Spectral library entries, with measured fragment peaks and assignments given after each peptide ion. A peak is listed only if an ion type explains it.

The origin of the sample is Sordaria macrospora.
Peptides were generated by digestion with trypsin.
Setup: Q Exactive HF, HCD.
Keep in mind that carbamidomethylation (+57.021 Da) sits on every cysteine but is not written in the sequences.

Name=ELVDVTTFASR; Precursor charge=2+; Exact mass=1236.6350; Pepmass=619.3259
mz,Height,ion
86.097,49.1,imm. L/I
102.056,5.3,a1
120.081,28.7,imm. F
175.119,21.4,y1
187.108,5.0,int(VD-CO)
201.126,4.0,int(VT)
215.104,24.2,int(VD)
215.139,100.0,a2
225.124,14.5,b2-H2O
243.135,41.5,b2
324.195,4.9,b3-H2O
333.189,13.8,y3
439.220,13.3,b4-H2O
480.258,15.2,y4
581.306,23.8,y5
682.353,62.0,y6
781.421,35.8,y7
896.450,66.5,y8
995.522,28.0,y9
Estimated probability: 0.99

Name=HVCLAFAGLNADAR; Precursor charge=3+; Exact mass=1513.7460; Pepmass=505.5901
mz,Height,ion
110.072,38.9,imm. H
120.081,100.0,imm. F
143.118,16.5,int(GL-CO)
171.113,5.7,int(GL)
175.119,24.7,y1
209.140,17.0,a2
237.134,24.4,b2
246.157,81.8,y2
361.183,8.9,y3
397.167,17.0,b3
510.250,23.6,b4
529.236,15.5,y5-NH3
546.264,61.0,y5
553.292,6.0,a5
581.289,47.8,b5
716.371,34.0,y7
728.358,28.9,b6
787.404,8.2,y8
856.415,17.5,b8
Estimated probability: 0.99

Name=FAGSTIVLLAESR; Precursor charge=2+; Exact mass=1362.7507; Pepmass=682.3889
mz,Height,ion
120.081,100.0,imm. F
175.119,12.0,y1
191.118,40.4,a2
219.113,33.7,b2
262.151,16.5,y2
276.135,10.4,b3
462.229,9.2,y4
575.311,16.7,y5
688.396,34.9,y6
787.471,57.7,y7
900.547,29.4,y8
1001.599,28.7,y9
1145.640,29.8,y11
Estimated probability: 0.90

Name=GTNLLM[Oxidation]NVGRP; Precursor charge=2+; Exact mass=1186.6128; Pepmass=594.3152
mz,Height,ion
86.097,96.6,imm. L/I
87.056,100.0,imm. N
116.071,17.2,y1
131.082,13.5,a2
141.066,20.4,b2-H2O
159.077,14.7,b2
255.110,47.2,b3-H2O
273.121,70.7,b3
329.193,77.3,y3
358.209,23.3,a4
386.204,16.4,b4
428.265,14.5,y4
542.302,73.6,y5
625.340,56.7,y6-CH4SO
689.348,95.6,y6
738.424,98.7,y7-CH4SO
802.425,77.0,y7
851.509,19.4,y8-CH4SO
Estimated probability: 0.99